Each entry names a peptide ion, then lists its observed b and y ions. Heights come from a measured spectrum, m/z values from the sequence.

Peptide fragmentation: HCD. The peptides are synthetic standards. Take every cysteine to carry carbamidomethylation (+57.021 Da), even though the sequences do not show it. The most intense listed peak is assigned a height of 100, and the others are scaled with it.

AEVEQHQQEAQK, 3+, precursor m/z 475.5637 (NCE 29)
(868.427 8) [y7]
(731.368 8) [y6]
(677.323 10) [y11²⁺]
(612.802 100) [y10²⁺]
(563.268 22) [y9²⁺]
(475.720 7) [b8²⁺]
(475.251 39) [y4]
(434.717 10) [y7²⁺]
(346.208 7) [y3]
(201.087 48) [b2]
(147.113 23) [y1]

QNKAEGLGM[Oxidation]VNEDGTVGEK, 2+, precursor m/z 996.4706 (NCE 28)
(1621.737 24) [y16]
(1550.700 21) [y15]
(1421.658 49) [y14]
(1402.627 22) [b13]
(1287.600 7) [b12]
(1251.552 62) [y12]
(1194.531 9) [y11]
(1047.495 28) [y10]
(948.427 55) [y9]
(932.441 40) [y18²⁺]
(923.418 9) [b18²⁺]
(875.420 54) [y17²⁺]
(834.384 18) [y8]
(741.389 30) [b7]
(705.341 32) [y7]
(590.314 100) [y6]
(571.283 42) [b5]
(533.293 6) [y5]
(442.241 33) [b4]
(432.245 28) [y4]
(371.204 7) [b3]
(333.177 74) [y3]
(276.155 6) [y2]
(243.109 8) [b2]
(147.113 9) [y1]

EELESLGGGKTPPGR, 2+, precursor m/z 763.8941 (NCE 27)
(1268.696 6) [y13]
(1155.612 15) [y12]
(1101.542 44) [b11]
(1026.569 39) [y11]
(1000.495 8) [b10]
(939.537 18) [y10]
(826.453 98) [y9]
(769.432 27) [y8]
(758.357 6) [b7]
(712.410 9) [y7]
(701.335 8) [b6]
(699.373 12) [y14²⁺]
(655.389 6) [y6]
(634.852 46) [y13²⁺]
(588.251 10) [b5]
(578.309 19) [y12²⁺]
(527.294 29) [y5]
(513.788 21) [y11²⁺]
(501.219 8) [b4]
(470.272 6) [y10²⁺]
(426.246 100) [y4]
(413.730 3) [y9²⁺]
(372.177 13) [b3]
(329.193 10) [y3]
(259.092 19) [b2]
(232.140 2) [y2]
(175.119 4) [y1]

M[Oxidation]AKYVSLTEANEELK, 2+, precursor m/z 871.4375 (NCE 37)
(1232.637 31) [y11]
(1133.568 43) [y10]
(933.452 44) [y8]
(832.405 37) [y7]
(703.362 33) [y6]
(632.325 48) [y5]
(609.307 34) [b5]
(518.282 42) [y4]
(510.238 56) [b4]
(389.239 31) [y3]
(347.175 38) [b3]
(260.197 91) [y2]
(219.080 89) [b2]
(147.113 100) [y1]

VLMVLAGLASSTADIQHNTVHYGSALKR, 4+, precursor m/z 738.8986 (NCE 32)
(1382.729 6) [y12]
(1245.670 7) [y11]
(1199.117 11) [y23²⁺]
(1163.599 19) [y22²⁺]
(1131.627 5) [y10]
(1080.068 13) [b21²⁺]
(1078.546 50) [y20²⁺]
(1043.027 46) [y19²⁺]
(999.511 27) [y18²⁺]
(955.995 21) [y17²⁺]
(931.511 18) [y8]
(905.471 23) [y16²⁺]
(870.465 25) [y25³⁺]
(869.953 20) [y15²⁺]
(846.432 3) [b25³⁺]
(837.442 12) [y24³⁺]
(812.439 19) [y14²⁺]
(799.747 15) [y23³⁺]
(794.452 20) [y7]
(793.742 4) [b23³⁺]
(776.068 14) [y22³⁺]
(757.061 4) [y21³⁺]
(755.897 7) [y13²⁺]
(720.381 10) [b21³⁺]
(719.366 30) [y20³⁺]
(695.687 17) [y19³⁺]
(691.868 15) [y12²⁺]
(684.411 3) [b7]
(666.677 3) [y18³⁺]
(637.666 4) [y17³⁺]
(631.389 16) [y6]
(627.390 3) [b6]
(623.339 5) [y11²⁺]
(566.317 2) [y10²⁺]
(556.353 4) [b5]
(466.259 15) [y8²⁺]
(443.269 18) [b4]
(344.200 73) [b3]
(344.198 73) [y9³⁺]
(311.175 6) [y8³⁺]
(303.214 2) [y2]
(244.171 4) [y4²⁺]
(213.160 100) [b2]
(175.119 29) [y1]

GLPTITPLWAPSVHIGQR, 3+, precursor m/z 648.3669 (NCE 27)
(1360.748 4) [y12]
(1150.612 7) [y10]
(964.532 15) [y9]
(893.495 40) [y8]
(886.994 24) [y16²⁺]
(838.468 15) [y15²⁺]
(796.442 6) [y7]
(792.451 6) [b15²⁺]
(787.944 16) [y14²⁺]
(731.402 55) [y13²⁺]
(680.878 100) [y12²⁺]
(632.352 9) [y11²⁺]
(610.342 12) [y5]
(583.345 6) [b6]
(575.809 13) [y10²⁺]
(482.770 13) [y9²⁺]
(482.297 8) [b5]
(473.283 6) [y4]
(447.251 39) [y8²⁺]
(369.213 7) [b4]
(360.199 9) [y3]
(305.675 4) [y5²⁺]
(268.166 5) [b3]
(175.119 11) [y1]
(171.113 24) [b2]

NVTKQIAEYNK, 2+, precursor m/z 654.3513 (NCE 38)
(1094.584 36) [y9]
(993.536 27) [y8]
(884.484 9) [b8]
(865.441 38) [y7]
(755.441 5) [b7]
(737.383 55) [y6]
(684.404 12) [b6]
(624.299 75) [y5]
(571.320 39) [b5]
(553.262 28) [y4]
(547.796 9) [y9²⁺]
(497.272 7) [y8²⁺]
(443.261 5) [b4]
(424.219 84) [y3]
(315.166 31) [b3]
(261.156 100) [y2]
(214.119 88) [b2]
(147.113 54) [y1]

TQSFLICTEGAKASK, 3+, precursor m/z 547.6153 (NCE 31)
(1177.625 14) [y11]
(1064.541 36) [y10]
(951.460 95) [b8]
(951.456 95) [y9]
(850.413 4) [b7]
(791.426 64) [y8]
(706.366 100) [y13²⁺]
(704.350 8) [b13²⁺]
(690.382 42) [b6]
(690.378 42) [y7]
(662.850 23) [y12²⁺]
(589.316 48) [y11²⁺]
(577.298 15) [b5]
(561.336 49) [y6]
(532.774 52) [y10²⁺]
(504.314 4) [y5]
(476.232 48) [y9²⁺]
(396.217 9) [y8²⁺]
(345.693 5) [y7²⁺]
(317.146 14) [b3]
(305.182 16) [y3]
(234.145 13) [y2]
(230.114 92) [b2]
(147.113 59) [y1]

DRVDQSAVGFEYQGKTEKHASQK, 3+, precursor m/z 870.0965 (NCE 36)
(1404.723 3) [y12]
(1367.623 9) [b12]
(1241.660 7) [y11]
(1204.559 51) [b11]
(1167.559 3) [b21²⁺]
(1124.043 6) [b20²⁺]
(1113.601 36) [y10]
(1088.525 3) [b19²⁺]
(1075.517 28) [b10]
(1056.580 7) [y9]
(1019.995 5) [b18²⁺]
(998.000 3) [y18²⁺]
(955.948 3) [b17²⁺]
(954.484 6) [y17²⁺]
(928.448 100) [b9]
(918.966 3) [y16²⁺]
(891.426 8) [b16²⁺]
(871.427 57) [b8]
(869.431 8) [y15²⁺]
(840.921 3) [y14²⁺]
(840.902 3) [b15²⁺]
(827.437 19) [y7]
(776.855 2) [b14²⁺]
(772.358 79) [b7]
(767.386 5) [y13²⁺]
(702.865 15) [y12²⁺]
(701.321 23) [b6]
(698.394 25) [y6]
(684.315 6) [b12²⁺]
(621.333 9) [y11²⁺]
(614.289 15) [b5]
(602.783 3) [b11²⁺]
(570.299 57) [y5]
(557.304 16) [y10²⁺]
(538.262 5) [b10²⁺]
(528.793 7) [y9²⁺]
(486.231 72) [b4]
(464.728 17) [b9²⁺]
(436.217 7) [b8²⁺]
(433.241 43) [y4]
(386.683 12) [b7²⁺]
(371.204 12) [b3]
(362.203 55) [y3]
(351.164 9) [b6²⁺]
(307.648 2) [b5²⁺]
(275.171 14) [y2]
(272.135 10) [b2]
(147.113 25) [y1]

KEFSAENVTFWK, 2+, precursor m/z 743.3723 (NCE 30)
(1357.642 49) [y11]
(1339.632 18) [b11]
(1228.600 100) [y10]
(1153.552 41) [b10]
(1081.531 58) [y9]
(1006.484 20) [b9]
(994.499 31) [y8]
(923.462 26) [y7]
(905.436 16) [b8]
(806.368 9) [b7]
(794.420 23) [y6]
(692.325 10) [b6]
(680.377 9) [y5]
(670.320 5) [b11²⁺]
(614.803 2) [y10²⁺]
(581.308 39) [y4]
(563.282 10) [b5]
(503.746 4) [b9²⁺]
(492.245 7) [b4]
(480.261 33) [y3]
(462.235 2) [y7²⁺]
(405.213 21) [b3]
(333.192 66) [y2]
(258.145 20) [b2]
(147.113 30) [y1]

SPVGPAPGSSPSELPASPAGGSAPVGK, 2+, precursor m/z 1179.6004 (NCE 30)
(1958.945 2) [b23]
(1920.966 1) [y22]
(1849.929 20) [y21]
(1752.876 2) [y20]
(1695.855 3) [y19]
(1686.833 1) [b19]
(1608.823 8) [y18]
(1521.791 34) [y17]
(1518.743 8) [b17]
(1431.711 5) [b16]
(1424.738 2) [y16]
(1337.706 3) [y15]
(1263.622 29) [b14]
(1208.663 17) [y14]
(1150.537 9) [b13]
(1095.579 96) [y13]
(1087.558 2) [y25²⁺]
(1038.024 18) [y24²⁺]
(1021.495 3) [b12]
(1009.513 12) [y23²⁺]
(998.527 6) [y12]
(960.987 1) [y22²⁺]
(934.463 1) [b11]
(927.489 24) [y11]
(925.468 49) [y21²⁺]
(840.457 69) [y10]
(837.410 20) [b10]
(761.399 3) [y17²⁺]
(750.378 15) [b9]
(743.405 3) [y9]
(672.367 20) [y8]
(663.346 8) [b8]
(615.346 11) [y7]
(606.325 3) [b7]
(558.325 11) [y6]
(509.272 54) [b6]
(471.293 20) [y5]
(438.235 5) [b5]
(400.255 100) [y4]
(341.182 14) [b4]
(303.203 4) [y3]
(284.160 10) [b3]
(204.134 24) [y2]
(185.092 11) [b2]
(147.113 2) [y1]

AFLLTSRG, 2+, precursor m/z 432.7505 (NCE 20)
(793.457 2) [y7]
(646.388 100) [y6]
(546.329 2) [b5]
(533.304 93) [y5]
(445.281 8) [b4]
(420.220 77) [y4]
(397.232 7) [y7²⁺]
(395.235 1) [b7²⁺]
(332.197 49) [b3]
(323.698 18) [y6²⁺]
(319.172 12) [y3]
(267.156 1) [y5²⁺]
(232.140 1) [y2]
(219.113 73) [b2]